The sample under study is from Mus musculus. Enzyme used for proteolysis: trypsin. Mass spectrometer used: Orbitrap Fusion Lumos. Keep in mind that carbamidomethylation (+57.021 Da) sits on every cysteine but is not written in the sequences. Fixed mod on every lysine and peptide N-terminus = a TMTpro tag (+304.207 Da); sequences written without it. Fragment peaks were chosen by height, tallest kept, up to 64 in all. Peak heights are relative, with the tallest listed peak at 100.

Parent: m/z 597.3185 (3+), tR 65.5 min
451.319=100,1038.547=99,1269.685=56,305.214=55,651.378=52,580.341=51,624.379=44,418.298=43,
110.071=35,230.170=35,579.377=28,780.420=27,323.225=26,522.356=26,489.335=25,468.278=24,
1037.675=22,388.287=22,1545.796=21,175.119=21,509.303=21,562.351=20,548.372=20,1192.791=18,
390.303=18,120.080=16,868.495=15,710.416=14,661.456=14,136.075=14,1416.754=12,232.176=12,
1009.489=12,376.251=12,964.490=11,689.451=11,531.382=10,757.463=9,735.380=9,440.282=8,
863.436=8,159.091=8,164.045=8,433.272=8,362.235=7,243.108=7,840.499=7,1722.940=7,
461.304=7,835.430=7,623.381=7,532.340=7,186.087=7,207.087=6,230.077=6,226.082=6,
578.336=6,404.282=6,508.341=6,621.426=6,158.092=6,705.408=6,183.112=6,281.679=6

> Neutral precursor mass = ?
1788.934 Da, calculated as (m/z − 1.00728) × 3.

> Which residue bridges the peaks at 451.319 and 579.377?
Observed 128.058, residue mass 128.059, matched to glutamine (Q).

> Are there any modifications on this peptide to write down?
None to report.

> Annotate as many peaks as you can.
{"y1": 451.319, "y2": 579.377, "y3": 710.416, "b1": 362.235, "b2": 509.303, "b3": 580.341, "b4": 651.378, "b5": 780.420, "b7": 1009.489, "y2-17": 562.351, "y2-17(2+)": 281.679, "a4": 623.381, "immonium F": 120.080, "whole tag": 305.214}

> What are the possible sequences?
#1 GFAAENDAMQK [confident, 99%]

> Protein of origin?
DNA excision repair protein ERCC-6-like (Ercc6l, Q8BHK9), residues 836 to 846.